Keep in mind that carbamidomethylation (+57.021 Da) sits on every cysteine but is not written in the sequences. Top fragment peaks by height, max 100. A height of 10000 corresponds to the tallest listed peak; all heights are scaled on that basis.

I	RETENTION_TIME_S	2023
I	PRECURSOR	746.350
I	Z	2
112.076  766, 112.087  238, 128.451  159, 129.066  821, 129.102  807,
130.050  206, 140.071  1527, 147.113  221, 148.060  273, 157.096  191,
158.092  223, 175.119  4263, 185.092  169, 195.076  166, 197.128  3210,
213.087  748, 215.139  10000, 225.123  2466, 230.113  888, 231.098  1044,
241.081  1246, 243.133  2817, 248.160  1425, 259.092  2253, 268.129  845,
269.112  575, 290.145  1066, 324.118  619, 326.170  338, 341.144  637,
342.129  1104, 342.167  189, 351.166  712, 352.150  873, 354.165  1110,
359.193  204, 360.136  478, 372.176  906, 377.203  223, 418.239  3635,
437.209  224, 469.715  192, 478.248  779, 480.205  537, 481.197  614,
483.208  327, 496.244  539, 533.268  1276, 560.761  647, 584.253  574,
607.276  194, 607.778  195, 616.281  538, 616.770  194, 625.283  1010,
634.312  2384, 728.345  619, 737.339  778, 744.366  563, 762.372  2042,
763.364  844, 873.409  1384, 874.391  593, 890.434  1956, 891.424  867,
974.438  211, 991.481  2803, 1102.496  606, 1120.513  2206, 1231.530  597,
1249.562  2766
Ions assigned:
  112.087 Imm-R-NH3
  158.092 y1-NH3
  175.119 y1
  213.087 int. ET-H2O
  215.139 a2
  225.123 b2-H2O
  230.113 int. TQ
  231.098 int. ET
  241.081 int. EE-H2O
  243.133 b2
  259.092 int. EE
  290.145 y2
  342.129 int. EET-H2O
  354.165 b3-H2O
  360.136 int. EET
  372.176 b3
  418.239 y3
  437.209 y7-NH3²⁺
  483.208 b4-H2O
  496.244 y8²⁺
  533.268 y4
  560.761 y9²⁺
  584.253 b5-H2O
  616.281 y10-H2O²⁺
  616.770 y10-NH3²⁺
  625.283 y10²⁺
  634.312 y5
  737.339 precursor-H2O²⁺
  744.366 y6-H2O
  762.372 y6
  873.409 y7-NH3
  890.434 y7
  974.438 y8-NH3
  991.481 y8
  1102.496 y9-H2O
  1120.513 y9
  1249.562 y10
Putative peptide: EIEETQQTDKDR (prob. 99%)
PTMs: none
Formula: C59H98N18O27
Calculated mass: 1490.6849 Da
Bonds covered: 10 of 11
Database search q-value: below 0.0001
Measured neutral mass: 1490.685 Da
Order not fixed by the main ion series: E1-I2

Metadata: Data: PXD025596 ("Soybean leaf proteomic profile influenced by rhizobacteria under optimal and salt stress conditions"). The sample was taken from Glycine max. Sample details: material: leaf; setting: growth chamber, vermiculite; time: 28 days after planting. The digesting enzyme was trypsin. These spectra were measured on Q Exactive HF.